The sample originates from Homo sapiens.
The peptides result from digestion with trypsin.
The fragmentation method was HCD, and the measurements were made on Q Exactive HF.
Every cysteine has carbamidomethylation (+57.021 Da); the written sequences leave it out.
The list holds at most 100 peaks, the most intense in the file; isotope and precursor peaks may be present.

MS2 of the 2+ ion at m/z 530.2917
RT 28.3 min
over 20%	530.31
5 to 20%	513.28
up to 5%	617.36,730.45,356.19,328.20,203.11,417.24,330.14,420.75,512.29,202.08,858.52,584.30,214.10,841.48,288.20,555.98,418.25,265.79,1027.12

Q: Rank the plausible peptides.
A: SNQLK(lac)EIR
Probability correct: 0.90

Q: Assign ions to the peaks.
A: 617.36 y(4), 730.45 y(5), 356.19 internal-NQL, 417.24 y(3), 330.14 b(3), 420.75 y(6)-H2O^2+, 202.08 b(2), 841.48 y(6)-NH3, 288.20 y(2), 418.25 y(3) M+1

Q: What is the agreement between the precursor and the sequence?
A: The expected m/z is 530.2933, making the error -3.0 ppm.